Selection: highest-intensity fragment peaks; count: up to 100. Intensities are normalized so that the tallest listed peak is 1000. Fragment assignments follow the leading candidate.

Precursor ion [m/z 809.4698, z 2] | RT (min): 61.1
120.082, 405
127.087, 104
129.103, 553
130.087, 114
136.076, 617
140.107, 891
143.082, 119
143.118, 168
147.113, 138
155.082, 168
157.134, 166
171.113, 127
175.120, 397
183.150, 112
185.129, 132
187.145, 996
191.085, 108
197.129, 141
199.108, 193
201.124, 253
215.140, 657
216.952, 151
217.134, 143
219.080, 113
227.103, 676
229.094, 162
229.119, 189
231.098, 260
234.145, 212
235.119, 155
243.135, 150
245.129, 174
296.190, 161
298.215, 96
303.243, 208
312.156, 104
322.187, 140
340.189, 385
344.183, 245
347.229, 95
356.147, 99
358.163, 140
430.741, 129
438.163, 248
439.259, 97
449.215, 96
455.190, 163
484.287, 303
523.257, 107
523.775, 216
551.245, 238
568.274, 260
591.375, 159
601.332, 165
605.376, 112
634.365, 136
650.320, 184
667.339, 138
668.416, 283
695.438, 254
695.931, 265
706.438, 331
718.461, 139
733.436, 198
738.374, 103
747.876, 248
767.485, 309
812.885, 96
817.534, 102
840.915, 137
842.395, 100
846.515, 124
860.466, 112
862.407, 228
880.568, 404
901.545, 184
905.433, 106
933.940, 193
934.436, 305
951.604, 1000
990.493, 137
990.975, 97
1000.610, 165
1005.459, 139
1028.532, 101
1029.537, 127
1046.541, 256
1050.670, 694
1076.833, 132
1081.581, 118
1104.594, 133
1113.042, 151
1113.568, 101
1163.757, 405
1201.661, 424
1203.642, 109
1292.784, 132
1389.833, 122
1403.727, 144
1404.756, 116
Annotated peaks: y1 +K (147.113); y2 +S (234.145); y3 +L (347.229); y4 +H (484.287); y5 +K[Propionyl] (668.416); y6 +V (767.485); y7 +L (880.568); y8 +A (951.604); y9 +V (1050.670); y10 +L (1163.757); y11 +E (1292.784); y12 +P (1389.833); y12²⁺ (695.438); b3 +GGN (229.094); b5 +PE (455.190); b6 +L (568.274); b7 +V (667.339); b8 +A (738.374); y1-H2O (129.103); y1-NH3 (130.087); b5-NH3 (438.163); b6-NH3 (551.245); b7-NH3 (650.320); internal PEL (340.189); internal PELV (439.259)
Candidate: GGNPELVALVK[Propionyl]HLSK
Probability: 90%
Modifications: propionylation on K11; Elemental formula: C73H124N20O21; Calculated monoisotopic mass: 1616.9250 Da; Precursor mass error: +0.0 ppm; Share of listed intensity explained: 31%; Species: Homo sapiens

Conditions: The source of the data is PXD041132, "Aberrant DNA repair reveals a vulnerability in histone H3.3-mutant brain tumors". Sampled organism(s): Homo sapiens. Digest: trypsin. Spectra from Q Exactive HF, fragmentation method HCD.